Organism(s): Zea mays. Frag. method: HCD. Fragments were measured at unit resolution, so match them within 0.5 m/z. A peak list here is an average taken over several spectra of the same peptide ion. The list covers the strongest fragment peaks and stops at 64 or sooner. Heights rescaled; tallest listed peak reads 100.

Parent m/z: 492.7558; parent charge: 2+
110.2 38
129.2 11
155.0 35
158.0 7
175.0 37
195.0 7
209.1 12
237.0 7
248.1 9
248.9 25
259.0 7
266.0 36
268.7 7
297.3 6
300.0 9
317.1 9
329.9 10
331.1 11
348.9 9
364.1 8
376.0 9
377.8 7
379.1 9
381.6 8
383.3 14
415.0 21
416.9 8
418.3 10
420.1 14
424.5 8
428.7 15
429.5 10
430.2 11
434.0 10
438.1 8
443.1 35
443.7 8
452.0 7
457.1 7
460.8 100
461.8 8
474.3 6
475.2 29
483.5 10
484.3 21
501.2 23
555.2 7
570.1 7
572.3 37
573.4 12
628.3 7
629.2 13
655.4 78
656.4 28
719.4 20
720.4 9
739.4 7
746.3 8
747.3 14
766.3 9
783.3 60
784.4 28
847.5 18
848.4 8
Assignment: HQM(+15.99)AALAAR - 0.99
PTMs: oxidation on M3
Molecular formula: C40H69N15O12S
Share of listed intensity explained: 23%
Order taken from the database: none
Ions assigned: {"175.0": "y1", "317.1": "y3", "430.2": "y4", "501.2": "y5", "572.3": "y6", "719.4": "y7", "847.5": "y8", "266.0": "b2", "555.2": "b5", "739.4": "b7", "158.0": "y1-NH3", "248.1": "b2-H2O", "573.4": "y6 13C", "720.4": "y7 13C", "848.4": "y8 13C"}